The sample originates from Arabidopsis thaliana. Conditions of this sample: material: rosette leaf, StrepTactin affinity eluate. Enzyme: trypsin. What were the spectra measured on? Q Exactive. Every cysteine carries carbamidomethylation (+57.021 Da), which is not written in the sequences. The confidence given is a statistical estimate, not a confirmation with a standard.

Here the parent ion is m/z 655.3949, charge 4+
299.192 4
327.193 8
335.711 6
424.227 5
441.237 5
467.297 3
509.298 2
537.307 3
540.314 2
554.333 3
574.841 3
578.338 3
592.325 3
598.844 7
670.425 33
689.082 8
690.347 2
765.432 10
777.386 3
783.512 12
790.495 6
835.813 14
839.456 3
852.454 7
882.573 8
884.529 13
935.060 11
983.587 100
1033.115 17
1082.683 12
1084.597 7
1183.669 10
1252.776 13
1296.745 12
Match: AAALNIVPTSTGAAKAVSLVLPQLKGK
Conf.: probable, 90%
Calculated monoisotopic mass: 2617.5531 Da; Measured neutral mass: 2617.550 Da; Residues the ladder does not order: A1-N5, S10-T11, G12-K15, A16-V17, S18-L19, P22-K27
Interpreted peaks:
y(6)^2+	335.71
b(5)-NH3	424.23
b(5)	441.24
int PQLK	467.30
b(6)-NH3	537.31
b(6)	554.33
y(6)	670.43
y(21)^3+	689.08
y(7)	783.51
y(16)^2+	790.50
y(8)	882.57
y(18)^2+	884.53
y(19)^2+	935.06
y(20)^2+	983.59
y(21)^2+	1033.12
y(10)	1082.68
y(12)	1252.78